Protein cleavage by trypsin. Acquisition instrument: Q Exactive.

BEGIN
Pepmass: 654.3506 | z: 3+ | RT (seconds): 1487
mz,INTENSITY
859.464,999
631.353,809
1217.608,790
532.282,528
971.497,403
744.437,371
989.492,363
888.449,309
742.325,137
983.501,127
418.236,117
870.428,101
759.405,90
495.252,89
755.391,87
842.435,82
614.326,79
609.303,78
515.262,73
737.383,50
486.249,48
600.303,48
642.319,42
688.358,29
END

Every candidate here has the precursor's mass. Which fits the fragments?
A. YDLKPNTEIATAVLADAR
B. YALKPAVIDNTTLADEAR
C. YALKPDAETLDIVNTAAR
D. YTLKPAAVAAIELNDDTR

Option: C; peptide: YALKPDAETLDIVNTAAR. The b and y ions that match come to 0 for A, 0 for B, 12 for C and 0 for D.

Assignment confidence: 0.99
Assignments:
- y4, 418.236
- b9-H2O 2+, 486.249
- b9 2+, 495.252
- y5-NH3, 515.262
- y5, 532.282
- b11-H2O 2+, 600.303
- b11 2+, 609.303
- y6-NH3, 614.326
- y6, 631.353
- b6, 688.358
- y7, 744.437
- b7, 759.405
- y8-NH3, 842.435
- y8, 859.464
- b8-H2O, 870.428
- b8, 888.449
- b9-H2O, 971.497
- b9, 989.492
- b11, 1217.608